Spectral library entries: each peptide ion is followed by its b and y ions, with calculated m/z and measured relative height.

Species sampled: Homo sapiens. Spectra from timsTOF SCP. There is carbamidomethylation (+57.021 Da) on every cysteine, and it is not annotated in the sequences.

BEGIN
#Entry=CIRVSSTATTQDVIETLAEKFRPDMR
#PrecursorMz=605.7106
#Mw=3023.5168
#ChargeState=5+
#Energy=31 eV
• 306.159 935 (y2+)
• 308.665 967 (b5++)
• 411.208 999 (y6++)
• 430.223 473 (b3+)
• 488.748 881 (b9++)
• 518.239 473 (y4+)
• 529.292 494 (b4+)
• 539.777 580 (y8++)
• 575.295 817 (y9++)
• 616.324 655 (b5+)
• 631.837 559 (y10++)
• 682.361 97 (y11++)
• 703.356 774 (b6+)
• 746.882 709 (y12++)
• 803.424 881 (y13++)
• 804.403 215 (b7+)
• 831.412 440 (b15++)
• 875.440 226 (b8+)
• 910.472 376 (y15++)
• 974.501 849 (y16++)
• 976.488 569 (b9+)
• 1025.025 806 (y17++)
• 1077.536 817 (b10+)
END

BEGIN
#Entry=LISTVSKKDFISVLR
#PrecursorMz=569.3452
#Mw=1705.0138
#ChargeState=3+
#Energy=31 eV
• 227.175 410 (b2+)
• 288.203 250 (y2+)
• 387.271 288 (y3+)
• 474.303 405 (y4+)
• 489.293 259 (y8++)
• 553.340 273 (y9++)
• 587.388 212 (y5+)
• 596.856 485 (y10++)
• 646.390 259 (y11++)
• 696.914 627 (y12++)
• 734.456 438 (y6+)
• 740.430 999 (y13++)
• 796.972 273 (y14++)
• 849.483 382 (y7+)
• 977.578 363 (y8+)
• 1105.673 174 (y9+)
• 1192.705 122 (y10+)
END

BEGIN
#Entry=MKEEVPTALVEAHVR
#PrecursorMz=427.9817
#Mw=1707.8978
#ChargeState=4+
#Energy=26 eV
• 241.645 999 (y4++)
• 355.701 279 (y6++)
• 389.185 461 (b3+)
• 411.246 106 (y3+)
• 412.243 980 (y7++)
• 482.283 567 (y4+)
• 518.228 221 (b4+)
• 546.812 836 (y10++)
• 596.346 173 (y11++)
• 611.326 413 (y5+)
• 617.296 605 (b5+)
• 710.394 394 (y6+)
• 823.478 471 (y7+)
• 894.516 577 (y8+)
END